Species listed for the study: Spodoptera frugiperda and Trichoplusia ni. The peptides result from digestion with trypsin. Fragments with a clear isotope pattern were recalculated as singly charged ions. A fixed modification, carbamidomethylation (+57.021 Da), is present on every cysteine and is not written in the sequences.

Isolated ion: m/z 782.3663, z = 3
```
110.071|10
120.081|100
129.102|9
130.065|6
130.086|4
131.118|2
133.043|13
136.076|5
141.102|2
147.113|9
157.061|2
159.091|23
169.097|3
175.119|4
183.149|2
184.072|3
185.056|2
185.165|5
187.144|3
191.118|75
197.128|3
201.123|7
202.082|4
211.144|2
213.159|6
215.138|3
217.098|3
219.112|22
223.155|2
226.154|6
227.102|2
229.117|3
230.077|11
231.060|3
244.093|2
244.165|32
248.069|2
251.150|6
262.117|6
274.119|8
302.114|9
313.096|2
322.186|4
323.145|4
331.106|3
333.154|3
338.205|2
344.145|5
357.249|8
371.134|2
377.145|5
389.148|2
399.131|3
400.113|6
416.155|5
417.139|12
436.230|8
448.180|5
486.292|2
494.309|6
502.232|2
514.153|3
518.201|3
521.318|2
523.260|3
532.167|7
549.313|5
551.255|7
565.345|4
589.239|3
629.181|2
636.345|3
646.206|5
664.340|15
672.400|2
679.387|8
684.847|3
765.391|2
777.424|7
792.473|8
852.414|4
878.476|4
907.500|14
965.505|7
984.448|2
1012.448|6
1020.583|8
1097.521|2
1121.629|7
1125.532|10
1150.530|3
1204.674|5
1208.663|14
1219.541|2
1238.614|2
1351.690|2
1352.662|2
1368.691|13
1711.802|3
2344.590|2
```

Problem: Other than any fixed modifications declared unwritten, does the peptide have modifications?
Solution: No modifications to list.

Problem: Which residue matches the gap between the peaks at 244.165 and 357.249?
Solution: The peaks are 113.084 apart, matching leucine or isoleucine (L/I) with residue mass 113.084.

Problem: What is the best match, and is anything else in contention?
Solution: AFNDWDDICSTLDLNAHLPK, probability 0.99

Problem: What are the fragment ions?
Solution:
110.071: Imm-H
120.081: Imm-F
129.102: y1-H2O
130.086: y1-NH3
133.043: Imm-C(cam)
147.113: y1
159.091: Imm-W
183.149: internal-LP-CO
187.144: internal-TL-CO
191.118: a2
197.128: internal-TL-H2O
201.123: internal-DI-CO
202.082: internal-ND-CO
211.144: internal-LP
215.138: internal-TL
219.112: b2
223.155: internal-HL-CO
226.154: y2-H2O
229.117: internal-DI
230.077: internal-ND
231.060: internal-DD
244.165: y2
248.069: internal-CS
251.150: internal-HL
262.117: internal-FN
274.119: internal-IC
302.114: internal-DW
322.186: internal-AHL
323.145: internal-NAH
333.154: b3
344.145: internal-DDI
357.249: y3
377.145: internal-FND
389.148: internal-DIC
416.155: internal-NDW
417.139: internal-DWD
436.230: internal-LNAH
448.180: b4
494.309: y4
532.167: internal-DWDD
565.345: y5
679.387: y6
684.847: y12++
792.473: y7
907.500: y8
1020.583: y9
1121.629: y10
1208.663: y11
1368.691: y12

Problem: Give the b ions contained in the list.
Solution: b2, b3 and b4.

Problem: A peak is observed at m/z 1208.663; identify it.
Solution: Assignment for m/z 1208.663: y11, i.e. the last 11 residues (STLDLNAHLPK), charge 1+.